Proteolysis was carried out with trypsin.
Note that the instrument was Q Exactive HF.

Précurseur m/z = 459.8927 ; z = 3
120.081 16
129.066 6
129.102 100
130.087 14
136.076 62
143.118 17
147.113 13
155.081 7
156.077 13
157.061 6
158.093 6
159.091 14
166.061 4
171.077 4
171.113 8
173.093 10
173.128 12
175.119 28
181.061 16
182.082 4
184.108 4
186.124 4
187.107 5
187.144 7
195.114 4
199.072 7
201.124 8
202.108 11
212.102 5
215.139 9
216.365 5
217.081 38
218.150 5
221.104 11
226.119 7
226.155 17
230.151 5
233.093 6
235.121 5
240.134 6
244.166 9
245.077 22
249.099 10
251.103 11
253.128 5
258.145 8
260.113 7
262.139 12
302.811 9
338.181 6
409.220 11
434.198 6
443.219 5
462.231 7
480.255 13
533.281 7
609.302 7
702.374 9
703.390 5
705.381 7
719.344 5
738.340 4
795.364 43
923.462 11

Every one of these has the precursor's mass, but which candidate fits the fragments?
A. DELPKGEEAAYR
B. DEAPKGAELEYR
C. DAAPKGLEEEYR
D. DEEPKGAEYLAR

DELPKGEEAAYR, listed as A. Matches (b and y ions) = 10 for A, 3 for B, 2 for C and 2 for D.

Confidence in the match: 99%
Marked peaks:
175.119	y1 +R
338.181	y2 +Y
409.220	y3 +A
480.255	y4 +A
609.302	y5 +E
738.340	y6 +E
795.364	y7 +G
923.462	y8 +K
462.231	y8++
245.077	b2 +DE
158.093	y1-NH3
217.081	a2
136.076	imm(Y)